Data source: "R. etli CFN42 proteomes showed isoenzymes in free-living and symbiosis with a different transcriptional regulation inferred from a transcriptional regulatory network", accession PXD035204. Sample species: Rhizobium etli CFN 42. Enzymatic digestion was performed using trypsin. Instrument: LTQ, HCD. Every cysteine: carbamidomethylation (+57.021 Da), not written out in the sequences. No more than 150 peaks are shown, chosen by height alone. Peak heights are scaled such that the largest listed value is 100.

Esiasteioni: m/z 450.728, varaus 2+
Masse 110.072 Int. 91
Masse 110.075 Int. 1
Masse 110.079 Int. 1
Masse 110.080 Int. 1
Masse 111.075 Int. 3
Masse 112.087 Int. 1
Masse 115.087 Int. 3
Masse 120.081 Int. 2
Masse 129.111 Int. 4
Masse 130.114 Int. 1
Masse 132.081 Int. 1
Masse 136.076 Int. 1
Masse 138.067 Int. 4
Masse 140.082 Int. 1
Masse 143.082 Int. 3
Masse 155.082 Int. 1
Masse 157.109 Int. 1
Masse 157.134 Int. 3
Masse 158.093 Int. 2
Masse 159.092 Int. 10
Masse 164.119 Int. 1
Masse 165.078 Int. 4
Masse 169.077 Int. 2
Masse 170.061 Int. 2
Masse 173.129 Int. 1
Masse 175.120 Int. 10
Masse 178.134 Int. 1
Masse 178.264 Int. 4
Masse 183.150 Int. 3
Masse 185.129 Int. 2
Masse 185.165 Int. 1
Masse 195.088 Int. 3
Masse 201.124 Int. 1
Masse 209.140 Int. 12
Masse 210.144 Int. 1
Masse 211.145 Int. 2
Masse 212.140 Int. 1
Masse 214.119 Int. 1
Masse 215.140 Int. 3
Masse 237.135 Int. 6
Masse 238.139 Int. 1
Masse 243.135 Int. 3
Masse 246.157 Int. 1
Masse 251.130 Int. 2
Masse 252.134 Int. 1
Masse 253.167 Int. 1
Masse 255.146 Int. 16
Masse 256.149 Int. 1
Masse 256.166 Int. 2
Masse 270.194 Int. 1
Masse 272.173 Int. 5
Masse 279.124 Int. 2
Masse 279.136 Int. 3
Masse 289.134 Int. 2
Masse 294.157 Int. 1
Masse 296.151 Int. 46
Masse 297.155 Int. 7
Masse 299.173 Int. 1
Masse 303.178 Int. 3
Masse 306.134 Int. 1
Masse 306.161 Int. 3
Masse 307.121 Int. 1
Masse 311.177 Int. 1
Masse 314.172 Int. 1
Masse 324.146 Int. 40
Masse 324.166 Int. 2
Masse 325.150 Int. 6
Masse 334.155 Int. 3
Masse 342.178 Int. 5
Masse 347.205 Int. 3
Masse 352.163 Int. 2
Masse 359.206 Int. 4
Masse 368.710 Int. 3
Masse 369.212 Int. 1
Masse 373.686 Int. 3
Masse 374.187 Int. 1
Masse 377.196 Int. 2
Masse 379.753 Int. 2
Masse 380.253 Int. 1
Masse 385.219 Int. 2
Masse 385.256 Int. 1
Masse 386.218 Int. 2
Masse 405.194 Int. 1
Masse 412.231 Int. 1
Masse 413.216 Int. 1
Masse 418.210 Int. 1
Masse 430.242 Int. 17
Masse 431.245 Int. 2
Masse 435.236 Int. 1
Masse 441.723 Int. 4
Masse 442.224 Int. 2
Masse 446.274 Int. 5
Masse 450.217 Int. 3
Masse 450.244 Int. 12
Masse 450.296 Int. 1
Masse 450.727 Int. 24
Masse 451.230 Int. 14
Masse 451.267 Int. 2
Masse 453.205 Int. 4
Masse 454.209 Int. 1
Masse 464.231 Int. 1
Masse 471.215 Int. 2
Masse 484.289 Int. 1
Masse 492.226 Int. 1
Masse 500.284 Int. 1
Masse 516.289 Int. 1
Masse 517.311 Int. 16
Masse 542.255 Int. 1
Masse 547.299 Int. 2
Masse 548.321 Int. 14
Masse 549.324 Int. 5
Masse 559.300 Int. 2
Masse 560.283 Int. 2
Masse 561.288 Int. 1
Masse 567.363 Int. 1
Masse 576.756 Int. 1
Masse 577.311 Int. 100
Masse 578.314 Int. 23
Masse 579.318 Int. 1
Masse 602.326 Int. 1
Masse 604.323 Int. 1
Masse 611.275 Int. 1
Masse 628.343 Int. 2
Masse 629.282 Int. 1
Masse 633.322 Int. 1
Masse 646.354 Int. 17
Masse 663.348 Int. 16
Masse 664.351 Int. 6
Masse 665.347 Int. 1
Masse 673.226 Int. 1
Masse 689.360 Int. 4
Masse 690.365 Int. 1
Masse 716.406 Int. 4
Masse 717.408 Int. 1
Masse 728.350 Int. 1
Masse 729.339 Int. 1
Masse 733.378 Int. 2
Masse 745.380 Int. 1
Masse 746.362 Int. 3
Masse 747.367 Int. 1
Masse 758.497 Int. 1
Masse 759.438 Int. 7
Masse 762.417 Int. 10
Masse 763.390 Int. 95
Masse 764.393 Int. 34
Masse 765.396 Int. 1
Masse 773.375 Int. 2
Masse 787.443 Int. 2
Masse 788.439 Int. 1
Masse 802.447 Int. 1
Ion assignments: y1 +R 175.120; y2 +P 272.173; y3 +S 359.206; y4 +A 430.242; y5 +F 577.311; y6 +W 763.390; b2 +HW 324.146; b3 +F 471.215; b4 +A 542.255; b5 +S 629.282; y1-H2O 157.109; y1-NH3 158.093; y2-NH3 255.146; y3-NH3 342.178; y4-H2O 412.231; y4-NH3 413.216; y5-H2O 559.300; y5-NH3 560.283; y6-H2O 745.380; y6-NH3 746.362; y6-NH3^2 373.686; b2-H2O 306.134; b3-H2O 453.205; b5-H2O 611.275; a2 296.151; p-H2O^2 441.723; p^2 450.727; int. WF-CO 306.161; int. WF 334.155; int. WFA 405.194; int. WFAS 492.226; Imm-H 110.072; Imm-R-NH3 112.087; Imm-F 120.081; Imm-W 159.092; y2-NH3 13C 256.149; a2 13C 297.155; b2 13C 325.150; y6-NH3^2 13C 374.187; y4 13C 431.245; p-H2O^2 13C 442.224; p^2 13C 451.230; b3-H2O 13C 454.209; y5-NH3 13C 561.288; y5 13C 578.314; y5 13C2 579.318; y6-NH3 13C 747.367; y6 13C 764.393; y6 13C2 765.396
First choice: HWFASPR
Confidence: 99%
Alternative assignments: none found
Modifications: none; Formula: C43H57N13O9; Calculated mass: 899.4402 Da; Intensity explained: 69%; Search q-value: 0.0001; Protein match: Probable UDP-glucose 4-epimerase protein (RHE_PF00088, Q2JZK5); Residues: 209-215; Taxon: Rhizobium etli; Observed mass: 899.441 Da